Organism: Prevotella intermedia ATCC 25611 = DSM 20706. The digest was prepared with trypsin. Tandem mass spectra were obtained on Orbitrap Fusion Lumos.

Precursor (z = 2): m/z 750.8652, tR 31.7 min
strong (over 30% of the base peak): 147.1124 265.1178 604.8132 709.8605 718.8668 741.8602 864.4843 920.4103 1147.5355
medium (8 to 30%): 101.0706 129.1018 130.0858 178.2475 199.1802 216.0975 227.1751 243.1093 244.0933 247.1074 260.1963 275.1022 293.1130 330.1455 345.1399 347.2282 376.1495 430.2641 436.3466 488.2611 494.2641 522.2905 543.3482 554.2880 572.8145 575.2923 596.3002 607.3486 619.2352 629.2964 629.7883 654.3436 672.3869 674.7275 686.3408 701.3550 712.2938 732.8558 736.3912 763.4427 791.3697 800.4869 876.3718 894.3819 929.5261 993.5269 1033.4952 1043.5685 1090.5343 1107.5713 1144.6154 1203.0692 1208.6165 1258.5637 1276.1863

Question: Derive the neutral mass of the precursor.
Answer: From (m/z − 1.00728) × 2 we get 1499.716 Da.

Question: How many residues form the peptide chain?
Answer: It contains 12 residues.

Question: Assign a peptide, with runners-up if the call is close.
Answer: EYTNEKELM(+15.99)SLK (99%)

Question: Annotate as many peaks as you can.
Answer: a2 at 265.12, parent-CH4SO²⁺ at 718.87, parent-H2O²⁺ at 741.86, y7 at 864.48, y10²⁺ at 604.81, y1 at 147.11, y7-CH4SO at 800.49, y9 at 1107.57, b2 at 293.11, y2 at 260.20, y8 at 993.53, y10-CH4SO at 1144.62, y1-H2O at 129.10, y3 at 347.23, y10 at 1208.62, b3-H2O at 376.15, y10-CH4SO²⁺ at 572.81, y9²⁺ at 554.29, y5 at 607.35, y6 at 736.39, y1-NH3 at 130.09, y11-CH4SO²⁺ at 654.34, y6-CH4SO at 672.39, y11²⁺ at 686.34, y9-CH4SO at 1043.57, y4 at 494.26, y10-NH3²⁺ at 596.30, b7 at 894.38, y9-CH4SO²⁺ at 522.29, b2-H2O at 275.10, y4-CH4SO at 430.26, y8-CH4SO at 929.53, b5-H2O at 619.24, b7-H2O at 876.37, y9-NH3 at 1090.53, int(NE) at 244.09, int(TN) at 216.10, y5-CH4SO at 543.35, y8-H2O²⁺ at 488.26, int(TNE) at 345.14
Further peaks fit a co-eluting peptide: LLQNIESESHFGK, charge 2, m/z 751.38; its peaks: b2 at 227.18, y5 at 575.29, y7 at 791.37, y8 at 920.41, y9 at 1033.50, y10 at 1147.54